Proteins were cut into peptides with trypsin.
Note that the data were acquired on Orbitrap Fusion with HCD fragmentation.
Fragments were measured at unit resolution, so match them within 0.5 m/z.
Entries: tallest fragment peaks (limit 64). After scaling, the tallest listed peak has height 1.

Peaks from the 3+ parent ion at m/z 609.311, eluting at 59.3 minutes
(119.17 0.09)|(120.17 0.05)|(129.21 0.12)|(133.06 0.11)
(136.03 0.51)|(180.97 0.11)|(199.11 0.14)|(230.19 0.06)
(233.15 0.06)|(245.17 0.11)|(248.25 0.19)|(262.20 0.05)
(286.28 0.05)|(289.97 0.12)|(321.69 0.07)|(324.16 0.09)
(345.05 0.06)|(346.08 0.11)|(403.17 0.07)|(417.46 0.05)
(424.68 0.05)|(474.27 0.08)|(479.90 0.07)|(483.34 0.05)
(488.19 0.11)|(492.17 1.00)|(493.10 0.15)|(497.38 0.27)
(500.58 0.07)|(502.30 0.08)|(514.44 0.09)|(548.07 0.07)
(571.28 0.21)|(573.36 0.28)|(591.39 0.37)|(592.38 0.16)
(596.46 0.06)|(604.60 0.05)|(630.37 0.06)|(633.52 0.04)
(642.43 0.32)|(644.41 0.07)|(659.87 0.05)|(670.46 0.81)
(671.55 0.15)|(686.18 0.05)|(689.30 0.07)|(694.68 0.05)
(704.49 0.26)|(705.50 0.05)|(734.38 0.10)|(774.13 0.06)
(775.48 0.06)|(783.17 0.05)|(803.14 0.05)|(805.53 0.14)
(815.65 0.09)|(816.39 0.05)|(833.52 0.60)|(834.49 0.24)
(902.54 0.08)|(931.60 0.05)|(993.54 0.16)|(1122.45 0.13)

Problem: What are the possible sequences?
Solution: {"VREEGVYC[Carbamidomethyl]EIVPFTK": "99%"}

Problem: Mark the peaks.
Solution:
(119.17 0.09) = ?|(120.17 0.05) = ?|(129.21 0.12) = ?|(133.06 0.11) = ?
(136.03 0.51) = imm. Y|(180.97 0.11) = ?|(199.11 0.14) = ?|(230.19 0.06) = y2-H2O
(233.15 0.06) = ?|(245.17 0.11) = ?|(248.25 0.19) = y2|(262.20 0.05) = ?
(286.28 0.05) = b5++|(289.97 0.12) = ?|(321.69 0.07) = ?|(324.16 0.09) = ?
(345.05 0.06) = ?|(346.08 0.11) = ?|(403.17 0.07) = ?|(417.46 0.05) = ?
(424.68 0.05) = ?|(474.27 0.08) = y4-H2O|(479.90 0.07) = ?|(483.34 0.05) = ?
(488.19 0.11) = b8-H2O++ or y8-H2O++|(492.17 1.00) = y4|(493.10 0.15) = y4 iso1|(497.38 0.27) = b8++ or y8++
(500.58 0.07) = ?|(502.30 0.08) = ?|(514.44 0.09) = b4|(548.07 0.07) = ?
(571.28 0.21) = b5|(573.36 0.28) = y5-H2O|(591.39 0.37) = y5|(592.38 0.16) = y5 iso1
(596.46 0.06) = ?|(604.60 0.05) = ?|(630.37 0.06) = ?|(633.52 0.04) = ?
(642.43 0.32) = a6|(644.41 0.07) = ?|(659.87 0.05) = ?|(670.46 0.81) = b6
(671.55 0.15) = b6 iso1|(686.18 0.05) = ?|(689.30 0.07) = ?|(694.68 0.05) = ?
(704.49 0.26) = y6|(705.50 0.05) = y6 iso1|(734.38 0.10) = ?|(774.13 0.06) = ?
(775.48 0.06) = ?|(783.17 0.05) = ?|(803.14 0.05) = ?|(805.53 0.14) = ?
(815.65 0.09) = ?|(816.39 0.05) = ?|(833.52 0.60) = y7|(834.49 0.24) = y7 iso1
(902.54 0.08) = ?|(931.60 0.05) = ?|(993.54 0.16) = y8 or b8|(1122.45 0.13) = b9

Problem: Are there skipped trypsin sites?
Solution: 1: after R2.

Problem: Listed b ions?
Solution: b4, b5, b6 and b9.

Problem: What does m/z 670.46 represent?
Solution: Ion: b6. m/z: 670.46. Corresponds to the first 6 residues (VREEGV), charge 1+.